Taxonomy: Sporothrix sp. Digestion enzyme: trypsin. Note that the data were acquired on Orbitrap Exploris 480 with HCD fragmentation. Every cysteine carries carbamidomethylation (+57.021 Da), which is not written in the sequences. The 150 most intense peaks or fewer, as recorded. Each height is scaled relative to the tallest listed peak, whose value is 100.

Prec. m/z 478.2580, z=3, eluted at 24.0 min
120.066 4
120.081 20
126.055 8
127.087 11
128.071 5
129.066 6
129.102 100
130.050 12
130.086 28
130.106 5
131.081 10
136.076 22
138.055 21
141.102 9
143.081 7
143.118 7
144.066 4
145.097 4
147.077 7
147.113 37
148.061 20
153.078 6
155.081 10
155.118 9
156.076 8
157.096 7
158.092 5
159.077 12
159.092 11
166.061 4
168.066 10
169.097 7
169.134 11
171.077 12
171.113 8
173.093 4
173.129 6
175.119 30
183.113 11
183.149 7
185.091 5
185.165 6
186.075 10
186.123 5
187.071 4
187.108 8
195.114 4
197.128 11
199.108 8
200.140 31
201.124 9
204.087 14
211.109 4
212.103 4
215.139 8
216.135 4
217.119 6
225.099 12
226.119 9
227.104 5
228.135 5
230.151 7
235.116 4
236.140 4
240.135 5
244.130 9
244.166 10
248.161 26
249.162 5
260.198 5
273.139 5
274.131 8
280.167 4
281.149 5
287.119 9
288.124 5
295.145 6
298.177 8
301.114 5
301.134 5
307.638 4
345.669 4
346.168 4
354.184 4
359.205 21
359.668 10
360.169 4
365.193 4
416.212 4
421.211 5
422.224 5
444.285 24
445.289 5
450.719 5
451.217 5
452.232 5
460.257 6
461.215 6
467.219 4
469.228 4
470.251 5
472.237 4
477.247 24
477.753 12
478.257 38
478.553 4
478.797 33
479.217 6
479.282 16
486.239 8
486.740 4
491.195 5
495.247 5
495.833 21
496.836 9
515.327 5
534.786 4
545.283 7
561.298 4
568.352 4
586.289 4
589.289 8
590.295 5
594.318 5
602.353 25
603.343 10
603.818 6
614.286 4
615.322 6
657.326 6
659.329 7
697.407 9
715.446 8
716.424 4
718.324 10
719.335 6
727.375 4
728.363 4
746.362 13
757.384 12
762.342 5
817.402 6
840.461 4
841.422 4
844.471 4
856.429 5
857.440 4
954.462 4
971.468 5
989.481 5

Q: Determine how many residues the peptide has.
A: It has 13 residues.

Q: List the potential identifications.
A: NLHSHEISAPVTK
Est. probability: 0.99

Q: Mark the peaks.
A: 147.11: y1+, 248.16: y2+, 444.29: y4+, 515.33: y5+, 602.35: y6+, 715.45: y7+, 844.47: y8+, 534.79: y10++, 228.14: b2+, 365.19: b3+, 452.23: b4+, 589.29: b5+, 295.15: b5++, 718.32: b6+, 359.67: b6++, 416.21: b7++, 989.48: b9+, 495.25: b9++, 129.10: y1-H2O+, 130.09: y1-NH3+, 230.15: y2-H2O+, 594.32: y11-H2O++, 211.11: b2-NH3+, 450.72: b8-H2O++, 971.47: b9-H2O+, 486.24: b9-H2O++, 200.14: a2+, 478.26: p+++, 280.17: int. PVT-H2O, 298.18: int. PVT, 130.11: y1-H2O+ isotope, 249.16: y2+ isotope, 360.17: b6++ isotope, 445.29: y4+ isotope, 451.22: b8-H2O++ isotope, 486.74: b9-H2O++ isotope, 590.30: b5+ isotope

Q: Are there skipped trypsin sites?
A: No site was missed.

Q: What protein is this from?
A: Dolichyl-phosphate-mannose--protein mannosyltransferase (PMT2, A0ABP0DGD3, Sporothrix epigloea), residues 440 to 452.